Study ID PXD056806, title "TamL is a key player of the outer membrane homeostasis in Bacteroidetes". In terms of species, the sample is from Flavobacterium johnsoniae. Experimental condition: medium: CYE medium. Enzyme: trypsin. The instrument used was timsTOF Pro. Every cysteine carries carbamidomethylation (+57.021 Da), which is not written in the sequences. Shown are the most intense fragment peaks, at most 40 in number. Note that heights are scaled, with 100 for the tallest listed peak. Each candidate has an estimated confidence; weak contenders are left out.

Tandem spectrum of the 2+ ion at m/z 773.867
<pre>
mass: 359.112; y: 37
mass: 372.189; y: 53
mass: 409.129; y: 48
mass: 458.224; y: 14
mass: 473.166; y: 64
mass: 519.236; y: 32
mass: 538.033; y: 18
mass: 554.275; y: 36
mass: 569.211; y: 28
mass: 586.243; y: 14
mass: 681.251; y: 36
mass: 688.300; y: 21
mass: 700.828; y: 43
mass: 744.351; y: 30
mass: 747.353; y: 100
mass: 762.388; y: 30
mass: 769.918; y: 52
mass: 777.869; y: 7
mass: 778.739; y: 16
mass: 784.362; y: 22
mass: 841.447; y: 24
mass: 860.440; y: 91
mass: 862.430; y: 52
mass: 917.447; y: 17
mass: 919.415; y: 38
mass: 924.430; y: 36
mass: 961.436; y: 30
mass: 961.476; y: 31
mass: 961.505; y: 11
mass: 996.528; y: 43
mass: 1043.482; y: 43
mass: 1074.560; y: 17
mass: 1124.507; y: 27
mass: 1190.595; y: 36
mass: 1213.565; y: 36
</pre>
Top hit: NDQDITIDLENEK, probability 0.90
Theoretical neutral mass: 1545.7158 Da
Intensity explained: 36%
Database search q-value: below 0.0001
From protein: DUF6298 domain-containing protein (Fjoh_4090, A5FCG5)
Residues: 1005-1017
Precursor neutral mass: 1545.719 Da
Residues the ladder does not order: N1-D4, D8-L9, E10-K13
Fragment ions:
<pre>
mass: 359.112; y: 37; ion: ?
mass: 372.189; y: 53; ion: y3-H2O
mass: 409.129; y: 48; ion: ?
mass: 458.224; y: 14; ion: int QDIT
mass: 473.166; y: 64; ion: b4
mass: 519.236; y: 32; ion: y4
mass: 538.033; y: 18; ion: ?
mass: 554.275; y: 36; ion: ?
mass: 569.211; y: 28; ion: b5-NH3
mass: 586.243; y: 14; ion: b5
mass: 681.251; y: 36; ion: ?
mass: 688.300; y: 21; ion: ?
mass: 700.828; y: 43; ion: ?
mass: 744.351; y: 30; ion: ?
mass: 747.353; y: 100; ion: y6
mass: 762.388; y: 30; ion: ?
mass: 769.918; y: 52; ion: ?
mass: 777.869; y: 7; ion: ?
mass: 778.739; y: 16; ion: ?
mass: 784.362; y: 22; ion: ?
mass: 841.447; y: 24; ion: ?
mass: 860.440; y: 91; ion: y7
mass: 862.430; y: 52; ion: ?
mass: 917.447; y: 17; ion: ?
mass: 919.415; y: 38; ion: ?
mass: 924.430; y: 36; ion: ?
mass: 961.436; y: 30; ion: ?
mass: 961.476; y: 31; ion: y8
mass: 961.505; y: 11; ion: ?
mass: 996.528; y: 43; ion: ?
mass: 1043.482; y: 43; ion: ?
mass: 1074.560; y: 17; ion: y9
mass: 1124.507; y: 27; ion: ?
mass: 1190.595; y: 36; ion: ?
mass: 1213.565; y: 36; ion: ?
</pre>